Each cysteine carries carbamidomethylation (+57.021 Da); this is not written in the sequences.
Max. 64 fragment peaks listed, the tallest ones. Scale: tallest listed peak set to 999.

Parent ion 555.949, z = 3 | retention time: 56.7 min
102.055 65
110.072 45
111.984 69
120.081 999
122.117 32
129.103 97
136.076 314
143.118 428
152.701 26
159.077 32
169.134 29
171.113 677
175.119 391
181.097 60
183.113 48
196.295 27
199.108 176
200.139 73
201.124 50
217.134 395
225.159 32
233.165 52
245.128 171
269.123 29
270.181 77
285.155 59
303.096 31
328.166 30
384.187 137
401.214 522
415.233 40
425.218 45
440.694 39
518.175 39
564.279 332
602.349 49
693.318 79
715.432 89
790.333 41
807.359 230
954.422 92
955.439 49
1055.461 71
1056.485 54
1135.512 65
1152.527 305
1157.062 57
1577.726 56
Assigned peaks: {"Imm-E": 102.055, "Imm-F": 120.081, "Imm-Y": 136.076, "a2": 143.118, "b2": 171.113, "y1": 175.119, "int PT-H2O": 181.097, "int PT": 199.108, "int PF-CO": 217.134, "int PF": 245.128, "b3": 270.181, "y3-NH3": 384.187, "y3": 401.214, "int AVPF": 415.233, "y4": 564.279, "y5": 693.318, "y6-NH3": 790.333, "y6": 807.359, "y7": 954.422, "y9-NH3": 1135.512, "y9": 1152.527}
Top candidate: VAVPFPTFNEYPER (99%)
Modified residues: none; Theoretical neutral mass: 1664.8199 Da; Matched intensity: 81%; Neutral mass: 1664.825 Da

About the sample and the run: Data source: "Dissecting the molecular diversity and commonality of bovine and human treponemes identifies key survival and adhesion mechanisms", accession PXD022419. Conditions of this sample: organism: Treponema pedis; material: cell pellet. Digested with trypsin. The spectra were recorded on Q Exactive.